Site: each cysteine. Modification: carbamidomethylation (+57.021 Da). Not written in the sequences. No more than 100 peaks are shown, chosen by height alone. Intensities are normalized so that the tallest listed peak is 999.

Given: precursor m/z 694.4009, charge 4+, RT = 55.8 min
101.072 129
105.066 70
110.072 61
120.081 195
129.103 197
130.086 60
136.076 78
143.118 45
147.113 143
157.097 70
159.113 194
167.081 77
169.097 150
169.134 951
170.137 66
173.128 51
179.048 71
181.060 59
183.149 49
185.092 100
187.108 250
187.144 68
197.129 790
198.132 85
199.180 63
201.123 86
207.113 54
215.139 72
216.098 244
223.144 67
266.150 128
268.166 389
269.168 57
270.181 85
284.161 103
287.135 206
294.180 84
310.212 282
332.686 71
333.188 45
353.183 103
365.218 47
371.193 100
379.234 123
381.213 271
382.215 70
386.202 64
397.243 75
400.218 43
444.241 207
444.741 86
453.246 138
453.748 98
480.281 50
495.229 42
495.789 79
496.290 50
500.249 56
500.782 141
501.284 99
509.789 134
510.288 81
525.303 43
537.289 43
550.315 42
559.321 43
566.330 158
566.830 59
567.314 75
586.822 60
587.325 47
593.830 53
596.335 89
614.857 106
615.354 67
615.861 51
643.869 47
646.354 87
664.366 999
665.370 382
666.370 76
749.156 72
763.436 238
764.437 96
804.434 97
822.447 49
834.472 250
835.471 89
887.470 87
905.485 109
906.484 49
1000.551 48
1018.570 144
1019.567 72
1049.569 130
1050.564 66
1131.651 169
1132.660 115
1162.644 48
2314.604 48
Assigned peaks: 147.113 [y1], 294.180 [y2], 381.213 [y3], 480.281 [y4], 567.314 [y5], 284.161 [y5++], 664.366 [y6], 332.686 [y6++], 763.436 [y7], 834.472 [y8], 1049.569 [y10], 1162.644 [y11], 187.108 [b2], 129.103 [y1-H2O], 130.086 [y1-NH3], 646.354 [y6-H2O], 169.097 [b2-H2O], 268.166 [b3-H2O], 365.218 [b4-H2O], 586.822 [b13-H2O++], 159.113 [a2], 270.181 [int VIG], 287.135 [int SQA], 310.212 [int PVI], 371.193 [int PSVS], 386.202 [int SQAV], 397.243 [int PVIS], 400.218 [int ISQA], 525.303 [int PVISQ], 101.072 [imm(Q)], 110.072 [imm(H)], 120.081 [imm(F)], 269.168 [b3-H2O isotope], 333.188 [y6++ isotope], 382.215 [y3 isotope], 587.325 [b13-H2O++ isotope], 665.370 [y6 isotope], 666.370 [y6 2nd isotope], 764.437 [y7 isotope], 835.471 [y8 isotope], 1050.564 [y10 isotope]
Best candidate: VSVPVIGGHSGVTIIPVISQAVPSVSFK
Assignment confidence: 0.90
Monoisotopic mass: 2773.5742 Da | Error: +0.1 ppm | Backbone bonds with an ion: 11 of 27 | Precursor neutral mass: 2773.574 Da

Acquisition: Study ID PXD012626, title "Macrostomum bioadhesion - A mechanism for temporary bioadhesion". Derived from Macrostomum lignano. Conditions of this sample: strain: DV1. Protease for the digest: trypsin. Note that the data were acquired on Q Exactive with HCD fragmentation.